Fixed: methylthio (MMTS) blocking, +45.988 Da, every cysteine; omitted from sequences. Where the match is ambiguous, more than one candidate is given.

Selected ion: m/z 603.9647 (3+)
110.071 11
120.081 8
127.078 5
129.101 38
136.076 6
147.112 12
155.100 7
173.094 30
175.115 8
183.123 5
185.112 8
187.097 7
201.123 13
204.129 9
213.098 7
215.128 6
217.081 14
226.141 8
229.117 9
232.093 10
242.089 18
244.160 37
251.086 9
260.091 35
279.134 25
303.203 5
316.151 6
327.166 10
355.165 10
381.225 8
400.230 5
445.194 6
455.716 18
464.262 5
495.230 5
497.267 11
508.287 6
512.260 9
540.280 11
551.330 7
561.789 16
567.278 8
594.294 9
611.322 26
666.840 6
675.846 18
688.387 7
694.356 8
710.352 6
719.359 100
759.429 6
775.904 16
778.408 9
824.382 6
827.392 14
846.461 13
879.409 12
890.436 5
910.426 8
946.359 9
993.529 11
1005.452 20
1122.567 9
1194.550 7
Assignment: DGSISEVEFSAHAVHPK
Estimated probability: 99%
PTMs: none
Elemental formula: C79H120N22O27
Precursor mass error: +1.6 ppm
Explained intensity: 53%
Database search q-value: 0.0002
Source protein: Queuosine 5'-phosphate N-glycosylase/hydrolase (HPBE_LOCUS9900, A0A3P7Y6J9)
Residues: 41-57
Species: Heligmosomoides polygyrus
Neutral mass: 1808.872 Da
Identified fragments:
- imm. H, 110.071
- imm. F, 120.081
- y1-18, 129.101
- y1, 147.112
- int(SI), 201.123
- int(SE), 217.081
- int(EV), 229.117
- a3, 232.093
- b3, 260.091
- int(SEV), 316.151
- b4-18, 355.165
- y3, 381.225
- int(SEVE), 445.194
- y9(2+), 497.267
- y5, 551.330
- y10(2+), 561.789
- y11(2+), 611.322
- y12-18(2+), 666.840
- y12(2+), 675.846
- y6, 688.387
- y13-18(2+), 710.352
- y13(2+), 719.359
- y7, 759.429
- y14(2+), 775.904
- y8, 846.461
- y9, 993.529
- y10, 1122.567

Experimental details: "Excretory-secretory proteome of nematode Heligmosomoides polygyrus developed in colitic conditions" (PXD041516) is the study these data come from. The material is from Heligmosomoides polygyrus bakeri. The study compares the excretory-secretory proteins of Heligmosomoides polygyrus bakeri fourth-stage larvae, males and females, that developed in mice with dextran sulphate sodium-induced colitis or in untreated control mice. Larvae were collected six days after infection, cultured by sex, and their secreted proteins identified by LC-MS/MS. The protease here was trypsin. The peptides were measured on LTQ Orbitrap Elite.